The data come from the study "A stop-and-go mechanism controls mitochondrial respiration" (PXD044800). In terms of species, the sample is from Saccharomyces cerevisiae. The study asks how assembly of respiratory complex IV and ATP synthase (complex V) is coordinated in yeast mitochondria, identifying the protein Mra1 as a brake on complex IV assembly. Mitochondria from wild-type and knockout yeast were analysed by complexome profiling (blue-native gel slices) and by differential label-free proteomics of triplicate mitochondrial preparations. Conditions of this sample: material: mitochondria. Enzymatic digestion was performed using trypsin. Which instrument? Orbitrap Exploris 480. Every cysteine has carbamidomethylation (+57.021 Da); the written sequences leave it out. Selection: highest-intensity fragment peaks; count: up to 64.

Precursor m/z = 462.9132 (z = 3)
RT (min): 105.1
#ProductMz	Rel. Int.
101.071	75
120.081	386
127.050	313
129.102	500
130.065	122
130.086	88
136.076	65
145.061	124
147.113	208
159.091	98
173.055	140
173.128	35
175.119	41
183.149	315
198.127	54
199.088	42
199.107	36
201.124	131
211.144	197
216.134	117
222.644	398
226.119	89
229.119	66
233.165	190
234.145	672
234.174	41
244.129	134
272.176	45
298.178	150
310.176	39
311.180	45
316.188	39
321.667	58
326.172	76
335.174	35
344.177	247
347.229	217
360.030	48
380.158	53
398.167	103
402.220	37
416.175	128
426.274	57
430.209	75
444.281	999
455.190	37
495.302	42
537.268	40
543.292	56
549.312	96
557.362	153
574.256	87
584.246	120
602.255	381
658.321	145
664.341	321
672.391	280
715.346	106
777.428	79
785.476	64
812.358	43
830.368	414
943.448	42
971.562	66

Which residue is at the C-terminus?
Lysine, symbol K.

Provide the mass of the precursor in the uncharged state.
1385.718 Da. Working: subtract the proton mass 1.00728 from the m/z, then multiply by 3.

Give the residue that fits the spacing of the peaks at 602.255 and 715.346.
Difference 113.091, in line with leucine or isoleucine (L/I) (residue mass 113.084).

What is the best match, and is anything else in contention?
GDDKWIDLPISK
Estimated probability: 0.99

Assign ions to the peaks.
147.113 y1+, 234.145 y2+, 347.229 y3+, 444.281 y4+, 222.644 y4++, 557.362 y5+, 672.391 y6+, 785.476 y7+, 971.562 y8+, 173.055 b2+, 416.175 b4+, 602.255 b5+, 715.346 b6+, 830.368 b7+, 943.448 b8+, 129.102 y1-H2O+, 130.086 y1-NH3+, 216.134 y2-H2O+, 426.274 y4-H2O+, 398.167 b4-H2O+, 584.246 b5-H2O+, 812.358 b7-H2O+, 145.061 a2+, 173.128 internal IS-CO, 183.149 internal LP-CO, 201.124 internal IS, 211.144 internal LP, 229.119 internal ID, 244.129 internal DK, 298.178 internal PIS, 326.172 internal DLP, 430.209 internal DKW, 543.292 internal DKWI, 159.091 imm. W

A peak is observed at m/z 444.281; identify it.
The ion y4+ accounts for m/z 444.281: the last 4 residues (PISK), charge 1+.

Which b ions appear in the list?
b2, b4, b5, b6, b7 and b8.

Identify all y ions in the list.
y1, y2, y3, y4, y5, y6, y7 and y8.